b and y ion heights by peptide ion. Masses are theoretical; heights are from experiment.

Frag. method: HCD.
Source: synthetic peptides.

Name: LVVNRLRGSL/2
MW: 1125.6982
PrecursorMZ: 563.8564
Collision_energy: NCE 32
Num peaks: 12
132.102 51 y1
213.160 141 b2
219.134 108 y2
426.282 82 b7²⁺
432.257 17 y4
454.793 11 b8²⁺
457.780 15 y8²⁺
498.309 23 b9²⁺
507.314 999 y9²⁺
545.341 36 y5
582.372 15 b5
914.553 17 y8

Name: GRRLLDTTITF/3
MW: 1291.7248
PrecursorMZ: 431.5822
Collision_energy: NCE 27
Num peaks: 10
166.086 999 y1
267.134 374 y2
356.217 407 b6²⁺
406.741 56 b7²⁺
457.264 898 b8²⁺
513.806 992 b9²⁺
564.330 747 b10²⁺
711.426 8 b6
913.521 21 b8
1026.605 16 b9

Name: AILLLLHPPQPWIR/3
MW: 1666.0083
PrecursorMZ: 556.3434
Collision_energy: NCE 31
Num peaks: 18
175.119 31 y1
185.128 280 b2
298.213 138 b3
398.727 8 y6²⁺
411.297 34 b4
447.253 277 y7²⁺
515.783 209 y8²⁺
524.381 10 b5
571.335 81 y4
572.325 59 y9²⁺
628.867 272 y10²⁺
685.409 354 y11²⁺
741.951 494 y12²⁺
796.446 90 y6
893.499 999 y7
1030.558 107 y8
1143.642 20 y9
1256.726 6 y10

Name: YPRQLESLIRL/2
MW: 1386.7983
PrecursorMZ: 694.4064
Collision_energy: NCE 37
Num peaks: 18
132.102 126 y1
261.123 149 b2
288.203 239 y2
401.287 143 y3
417.224 307 b3
437.725 204 b7²⁺
545.283 130 b4
564.348 427 y9²⁺
601.403 767 y5
612.875 302 y10²⁺
628.859 838 b10²⁺
730.446 538 y6
787.410 571 b6
843.530 559 y7
874.442 600 b7
971.588 946 y8
987.526 999 b8
1100.610 658 b9